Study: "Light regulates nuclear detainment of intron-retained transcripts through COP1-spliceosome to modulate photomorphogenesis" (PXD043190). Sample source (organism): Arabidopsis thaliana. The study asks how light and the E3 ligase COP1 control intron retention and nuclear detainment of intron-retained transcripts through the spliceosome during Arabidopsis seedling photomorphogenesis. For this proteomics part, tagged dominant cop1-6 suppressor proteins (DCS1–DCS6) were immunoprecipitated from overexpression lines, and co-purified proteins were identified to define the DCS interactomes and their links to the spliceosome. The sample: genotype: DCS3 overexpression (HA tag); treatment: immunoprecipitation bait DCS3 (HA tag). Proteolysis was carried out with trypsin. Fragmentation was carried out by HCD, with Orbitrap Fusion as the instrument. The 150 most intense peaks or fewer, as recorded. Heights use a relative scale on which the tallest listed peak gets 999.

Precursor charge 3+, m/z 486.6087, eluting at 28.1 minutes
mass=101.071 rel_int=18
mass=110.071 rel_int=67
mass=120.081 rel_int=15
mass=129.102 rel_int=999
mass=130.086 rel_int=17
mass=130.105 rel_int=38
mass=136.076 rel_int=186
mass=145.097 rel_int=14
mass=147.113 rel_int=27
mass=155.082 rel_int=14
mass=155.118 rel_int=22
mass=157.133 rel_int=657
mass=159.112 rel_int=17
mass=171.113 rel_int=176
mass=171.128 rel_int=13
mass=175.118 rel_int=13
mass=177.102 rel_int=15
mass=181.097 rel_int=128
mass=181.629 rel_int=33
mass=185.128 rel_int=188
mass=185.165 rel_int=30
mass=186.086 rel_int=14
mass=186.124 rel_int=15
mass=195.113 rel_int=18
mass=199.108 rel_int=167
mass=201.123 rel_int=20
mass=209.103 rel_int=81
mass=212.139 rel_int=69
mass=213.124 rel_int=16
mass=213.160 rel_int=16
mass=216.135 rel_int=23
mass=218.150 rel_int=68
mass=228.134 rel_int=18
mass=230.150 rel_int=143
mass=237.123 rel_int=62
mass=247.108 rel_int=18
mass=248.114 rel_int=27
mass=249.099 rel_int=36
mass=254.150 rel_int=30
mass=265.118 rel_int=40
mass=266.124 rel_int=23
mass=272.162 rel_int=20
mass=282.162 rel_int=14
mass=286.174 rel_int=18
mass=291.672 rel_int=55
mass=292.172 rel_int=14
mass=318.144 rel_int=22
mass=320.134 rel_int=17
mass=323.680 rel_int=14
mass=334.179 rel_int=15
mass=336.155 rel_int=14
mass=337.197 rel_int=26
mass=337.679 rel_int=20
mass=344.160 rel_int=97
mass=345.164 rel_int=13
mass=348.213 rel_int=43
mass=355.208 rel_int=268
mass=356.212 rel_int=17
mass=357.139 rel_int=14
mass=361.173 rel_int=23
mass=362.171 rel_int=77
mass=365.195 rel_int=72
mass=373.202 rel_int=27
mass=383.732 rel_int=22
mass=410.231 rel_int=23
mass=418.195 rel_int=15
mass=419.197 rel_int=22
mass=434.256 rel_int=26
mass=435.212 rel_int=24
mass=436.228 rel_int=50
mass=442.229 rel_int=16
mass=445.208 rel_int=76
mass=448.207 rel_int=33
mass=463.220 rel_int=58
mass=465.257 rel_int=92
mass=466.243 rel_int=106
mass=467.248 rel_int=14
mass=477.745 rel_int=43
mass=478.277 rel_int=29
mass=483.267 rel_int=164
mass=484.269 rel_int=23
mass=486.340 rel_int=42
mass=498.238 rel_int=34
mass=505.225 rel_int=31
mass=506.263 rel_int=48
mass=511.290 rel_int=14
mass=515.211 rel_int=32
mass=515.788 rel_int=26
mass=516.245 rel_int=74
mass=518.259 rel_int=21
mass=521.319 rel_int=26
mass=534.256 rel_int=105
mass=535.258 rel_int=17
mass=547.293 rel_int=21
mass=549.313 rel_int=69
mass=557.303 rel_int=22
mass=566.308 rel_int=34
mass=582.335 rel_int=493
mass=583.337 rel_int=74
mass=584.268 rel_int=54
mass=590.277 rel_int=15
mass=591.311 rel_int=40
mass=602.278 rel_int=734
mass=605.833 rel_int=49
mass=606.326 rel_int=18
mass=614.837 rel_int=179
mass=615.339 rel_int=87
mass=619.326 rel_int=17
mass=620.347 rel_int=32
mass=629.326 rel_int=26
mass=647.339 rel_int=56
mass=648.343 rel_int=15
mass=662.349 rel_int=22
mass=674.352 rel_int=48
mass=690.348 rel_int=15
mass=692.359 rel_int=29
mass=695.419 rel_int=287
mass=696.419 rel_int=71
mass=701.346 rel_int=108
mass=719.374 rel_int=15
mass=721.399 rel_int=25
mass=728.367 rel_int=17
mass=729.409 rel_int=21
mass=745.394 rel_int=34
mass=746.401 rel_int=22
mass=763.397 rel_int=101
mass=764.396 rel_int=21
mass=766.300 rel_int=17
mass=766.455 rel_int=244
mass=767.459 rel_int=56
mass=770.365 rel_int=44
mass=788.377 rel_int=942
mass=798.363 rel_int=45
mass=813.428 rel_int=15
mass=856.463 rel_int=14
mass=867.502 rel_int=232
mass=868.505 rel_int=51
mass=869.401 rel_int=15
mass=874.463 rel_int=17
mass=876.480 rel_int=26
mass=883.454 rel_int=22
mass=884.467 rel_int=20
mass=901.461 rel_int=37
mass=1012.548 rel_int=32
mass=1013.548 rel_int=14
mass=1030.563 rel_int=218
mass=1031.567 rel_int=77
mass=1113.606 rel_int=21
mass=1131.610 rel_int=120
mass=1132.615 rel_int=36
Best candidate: TKPTYTAIVQHAK
How sure: 0.99
PTMs: none
Explained intensity: 54%
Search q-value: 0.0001
Termini: one end was not made by the enzyme
Order not fixed by the main ion series: T1-K2
Assignments:
m/z 101.071: immonium Q
m/z 110.071: immonium H
m/z 129.102: y1-H2O
m/z 130.086: y1-NH3
m/z 130.105: y1-H2O isotope
m/z 136.076: immonium Y
m/z 147.113: y1
m/z 201.123: y2-NH3
m/z 212.139: b2-H2O
m/z 213.124: b2-NH3
m/z 218.150: y2
m/z 230.150: b2
m/z 286.174: internal TAI
m/z 291.672: y5++
m/z 292.172: y5++ isotope
m/z 318.144: internal YTA-H2O
m/z 336.155: internal YTA
m/z 337.197: y3-H2O
m/z 337.679: b6-H2O++
m/z 344.160: internal PTY-H2O
m/z 345.164: internal PTY-H2O isotope
m/z 348.213: y6++
m/z 355.208: y3
m/z 356.212: y3 isotope
m/z 362.171: internal PTY
m/z 365.195: internal VQH
m/z 383.732: y7++
m/z 434.256: y8++
m/z 436.228: internal VQHA
m/z 463.220: internal PTYT
m/z 465.257: y4-H2O
m/z 466.243: y4-NH3
m/z 467.248: y4-NH3 isotope
m/z 478.277: internal IVQH
m/z 483.267: y4
m/z 484.269: y4 isotope
m/z 515.788: y9++
m/z 534.256: internal PTYTA
m/z 535.258: internal PTYTA isotope
m/z 557.303: y10-H2O++
m/z 566.308: y10++
m/z 582.335: y5
m/z 583.337: y5 isotope
m/z 591.311: b5
m/z 605.833: y11-H2O++
m/z 606.326: y11-NH3++
m/z 614.837: y11++
m/z 615.339: y11++ isotope
m/z 647.339: internal PTYTAI
m/z 648.343: internal PTYTAI isotope
m/z 674.352: b6-H2O
m/z 692.359: b6
m/z 695.419: y6
m/z 696.419: y6 isotope
m/z 729.409: precursor++
m/z 763.397: b7
m/z 764.396: b7 isotope
m/z 766.455: y7
m/z 767.459: y7 isotope
m/z 867.502: y8
m/z 868.505: y8 isotope
m/z 876.480: b8
m/z 1012.548: y9-H2O
m/z 1013.548: y9-H2O isotope
m/z 1030.563: y9
m/z 1031.567: y9 isotope
m/z 1113.606: y10-H2O
m/z 1131.610: y10
m/z 1132.615: y10 isotope